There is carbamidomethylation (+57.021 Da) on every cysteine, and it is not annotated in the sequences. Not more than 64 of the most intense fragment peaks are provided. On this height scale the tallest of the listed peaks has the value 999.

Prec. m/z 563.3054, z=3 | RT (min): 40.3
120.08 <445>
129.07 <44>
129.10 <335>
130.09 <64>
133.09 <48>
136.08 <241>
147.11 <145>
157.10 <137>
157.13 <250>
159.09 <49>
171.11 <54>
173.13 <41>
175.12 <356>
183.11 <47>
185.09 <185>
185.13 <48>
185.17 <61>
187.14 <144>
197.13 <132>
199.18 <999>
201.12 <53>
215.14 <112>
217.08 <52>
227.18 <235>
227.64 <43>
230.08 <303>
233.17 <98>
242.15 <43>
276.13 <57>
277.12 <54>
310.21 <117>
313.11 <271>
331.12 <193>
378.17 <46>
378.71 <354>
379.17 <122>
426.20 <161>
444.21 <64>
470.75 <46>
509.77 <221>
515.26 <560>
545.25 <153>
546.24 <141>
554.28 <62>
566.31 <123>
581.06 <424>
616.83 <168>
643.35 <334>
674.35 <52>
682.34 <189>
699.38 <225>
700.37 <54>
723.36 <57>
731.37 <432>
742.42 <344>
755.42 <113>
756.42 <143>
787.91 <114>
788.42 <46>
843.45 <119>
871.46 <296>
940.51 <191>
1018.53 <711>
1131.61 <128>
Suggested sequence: LLNDTIFEVKPNER (prob. 99%)
Modifications: none; Elemental formula: C75H122N20O24; Calculated mass: 1686.8941 Da; Matched intensity: 59%; Protein: DUF481 domain-containing protein (MXAN_0620, Q1DEN5); Position in protein: 211-224; Residues whose order the peaks leave open: P11-E13
Labelled peaks:
175.12	y1
515.26	y4
643.35	y5
742.42	y6
871.46	y7
1018.53	y8
509.77	y8(2+)
1131.61	y9
566.31	y9(2+)
616.83	y10(2+)
674.35	y11(2+)
731.37	y12(2+)
787.91	y13(2+)
227.18	b2
199.18	a2
187.14	TI-CO internal
197.13	TI-H2O internal
215.14	TI internal
217.08	DT internal
230.08	ND internal
277.12	FE internal
313.11	NDT-H2O internal
331.12	NDT internal
444.21	LNDT internal
120.08	F immonium

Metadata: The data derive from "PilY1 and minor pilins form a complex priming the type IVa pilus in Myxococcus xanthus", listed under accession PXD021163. This one is from Myxococcus xanthus DK 1622. Sample conditions: strain: DK1622 derivative. The proteins underwent trypsin digestion. Acquisition instrument: Q Exactive.